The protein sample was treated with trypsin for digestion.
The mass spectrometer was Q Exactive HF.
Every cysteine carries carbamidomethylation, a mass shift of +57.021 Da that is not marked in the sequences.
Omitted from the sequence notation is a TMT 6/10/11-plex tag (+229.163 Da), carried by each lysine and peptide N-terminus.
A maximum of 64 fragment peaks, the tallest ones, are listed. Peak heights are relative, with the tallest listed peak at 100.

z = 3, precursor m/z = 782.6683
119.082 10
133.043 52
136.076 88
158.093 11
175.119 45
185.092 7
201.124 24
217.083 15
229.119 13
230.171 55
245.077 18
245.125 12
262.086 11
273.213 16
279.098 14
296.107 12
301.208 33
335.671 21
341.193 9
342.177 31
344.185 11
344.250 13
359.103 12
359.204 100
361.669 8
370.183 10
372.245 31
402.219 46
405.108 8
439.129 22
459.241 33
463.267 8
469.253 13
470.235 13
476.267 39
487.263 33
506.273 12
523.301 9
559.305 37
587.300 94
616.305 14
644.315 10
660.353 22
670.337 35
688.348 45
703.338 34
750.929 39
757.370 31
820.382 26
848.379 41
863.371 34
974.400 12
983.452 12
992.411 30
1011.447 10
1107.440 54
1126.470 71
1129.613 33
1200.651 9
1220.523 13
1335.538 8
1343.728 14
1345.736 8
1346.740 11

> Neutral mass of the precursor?
2344.983 Da, calculated as (m/z − 1.00728) × 3.

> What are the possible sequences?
{"GDGQTCYDIDECSEQPSR": 0.99}

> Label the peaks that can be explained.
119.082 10 ?
133.043 52 Imm-C(cam)
136.076 88 Imm-Y
158.093 11 y1-NH3+
175.119 45 y1+
185.092 7 int PS
201.124 24 int DI-CO
217.083 15 int SE
229.119 13 int DI
230.171 55 whole tag
245.077 18 int DE
245.125 12 y2-NH3+
262.086 11 int TC
273.213 16 ?
279.098 14 int YD
296.107 12 ?
301.208 33 ?
335.671 21 ?
341.193 9 y3-H2O+
342.177 31 y3-NH3+
344.185 11 ?
344.250 13 ?
359.103 12 ?
359.204 100 y3+
361.669 8 ?
370.183 10 ?
372.245 31 ?
402.219 46 b2+
405.108 8 int DEC
439.129 22 int CYD
459.241 33 b3+
463.267 8 ?
469.253 13 y4-H2O+
470.235 13 y4-NH3+
476.267 39 ?
487.263 33 y4+
506.273 12 ?
523.301 9 ?
559.305 37 a4+
587.300 94 b4+
616.305 14 y5+
644.315 10 ?
660.353 22 a5+
670.337 35 b5-H2O+
688.348 45 b5+
703.338 34 y6+
750.929 39 ?
757.370 31 ?
820.382 26 a6+
848.379 41 b6+
863.371 34 y7+
974.400 12 y8-H2O+
983.452 12 a7+
992.411 30 y8+
1011.447 10 b7+
1107.440 54 y9+
1126.470 71 b8+
1129.613 33 ?
1200.651 9 ?
1220.523 13 y10+
1335.538 8 ?
1343.728 14 ?
1345.736 8 ?
1346.740 11 ?

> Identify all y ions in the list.
y1, y3, y4, y5, y6, y7, y8, y9 and y10.

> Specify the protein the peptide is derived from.
Nidogen-1 (Nid1, P10493), residues 701 to 718.

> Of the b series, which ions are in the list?
b2, b3, b4, b5, b6, b7 and b8.